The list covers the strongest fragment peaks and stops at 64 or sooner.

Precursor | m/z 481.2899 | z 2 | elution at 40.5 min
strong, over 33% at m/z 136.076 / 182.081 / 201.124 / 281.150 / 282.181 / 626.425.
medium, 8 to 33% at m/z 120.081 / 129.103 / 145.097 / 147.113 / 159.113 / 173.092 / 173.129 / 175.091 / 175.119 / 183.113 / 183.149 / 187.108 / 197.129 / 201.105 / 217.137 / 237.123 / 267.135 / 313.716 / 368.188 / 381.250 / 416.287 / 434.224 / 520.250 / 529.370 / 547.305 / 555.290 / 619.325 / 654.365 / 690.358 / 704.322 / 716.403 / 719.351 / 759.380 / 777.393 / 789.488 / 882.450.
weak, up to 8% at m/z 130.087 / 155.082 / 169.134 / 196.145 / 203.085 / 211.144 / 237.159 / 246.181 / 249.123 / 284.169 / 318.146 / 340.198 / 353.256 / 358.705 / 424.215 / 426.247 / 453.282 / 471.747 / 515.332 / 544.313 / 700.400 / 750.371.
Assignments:
147.113 y1 +K
246.181 y2 +V
416.287 y4 +AV
529.370 y5 +I
626.425 y6 +P
313.716 y6^2
789.488 y7 +Y
173.092 b2 +AT
716.403 b7
129.103 y1-18
130.087 y1-17
155.082 b2-18
318.146 b3-18
145.097 a2
282.181 internal-PIA
381.250 internal-PIAV
136.076 Imm-Y
Peptide matches: {"ATYPIAVVK": 0.99}
Calculated monoisotopic mass: 960.5644 Da
Error: +0.9 ppm
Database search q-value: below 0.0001
Measured neutral mass: 960.565 Da

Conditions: The sample is from Moorella thermoacetica ATCC 39073. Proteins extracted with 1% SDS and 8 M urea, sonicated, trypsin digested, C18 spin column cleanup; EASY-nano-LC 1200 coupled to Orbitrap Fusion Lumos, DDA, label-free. Peptides were generated by digestion with trypsin. Acquisition: HCD on Orbitrap Fusion Lumos.